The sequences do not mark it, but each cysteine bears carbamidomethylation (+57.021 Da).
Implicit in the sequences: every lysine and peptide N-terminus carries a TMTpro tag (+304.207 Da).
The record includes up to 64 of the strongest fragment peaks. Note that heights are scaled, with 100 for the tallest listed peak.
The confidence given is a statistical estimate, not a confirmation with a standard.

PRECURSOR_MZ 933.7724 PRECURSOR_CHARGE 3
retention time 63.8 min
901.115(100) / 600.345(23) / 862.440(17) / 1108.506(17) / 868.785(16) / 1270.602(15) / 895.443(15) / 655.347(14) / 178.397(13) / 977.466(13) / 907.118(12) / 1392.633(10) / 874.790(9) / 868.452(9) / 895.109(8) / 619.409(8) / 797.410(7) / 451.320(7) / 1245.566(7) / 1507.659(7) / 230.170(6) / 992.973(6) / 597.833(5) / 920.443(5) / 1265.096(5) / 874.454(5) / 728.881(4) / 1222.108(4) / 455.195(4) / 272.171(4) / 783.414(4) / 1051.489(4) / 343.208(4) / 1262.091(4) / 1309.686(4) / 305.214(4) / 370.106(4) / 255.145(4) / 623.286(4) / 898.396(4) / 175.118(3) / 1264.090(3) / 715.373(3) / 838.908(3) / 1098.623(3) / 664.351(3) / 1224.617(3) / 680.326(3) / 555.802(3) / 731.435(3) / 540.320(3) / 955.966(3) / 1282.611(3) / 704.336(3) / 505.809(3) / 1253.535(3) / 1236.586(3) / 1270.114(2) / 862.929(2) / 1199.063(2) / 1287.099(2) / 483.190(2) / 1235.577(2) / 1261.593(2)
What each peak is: 175.118 -> y1 | 272.171 -> y2 | 343.208 -> y3 | 600.345 -> y6 | 715.373 -> y7 | 862.440 -> y8 | 977.466 -> y9 | 1108.506 -> y10 | 1245.566 -> y11 | 623.286 -> y11^2 | 1392.633 -> y12 | 1507.659 -> y13 | 505.809 -> b4^2 | 704.336 -> b7^2 | 255.145 -> y2-NH3 | 540.320 -> b5-H3PO4^2 | 597.833 -> b6-H3PO4^2 | 1309.686 -> b7-H3PO4 | 655.347 -> b7-H3PO4^2 | 728.881 -> b8-H3PO4^2 | 797.410 -> b9-H3PO4^2 | 862.929 -> b10-H3PO4^2 | 920.443 -> b11-H3PO4^2 | 1051.489 -> b13-H3PO4^2 | 901.115 -> precursor-H3PO4^3 | 305.214 -> whole tag
Potential peptides:
- SKGES[+79.9663]DDFHMDFDSAVAPR (0.75)
- S[+79.9663]KGESDDFHMDFDSAVAPR (0.25)
Taxon: Homo sapiens
Neutral mass: 2798.295 Da

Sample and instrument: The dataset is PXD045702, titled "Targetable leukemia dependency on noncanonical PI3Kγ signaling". Source species: Homo sapiens. The digesting enzyme was trypsin. Instrument and fragmentation method: Orbitrap Fusion Lumos, HCD.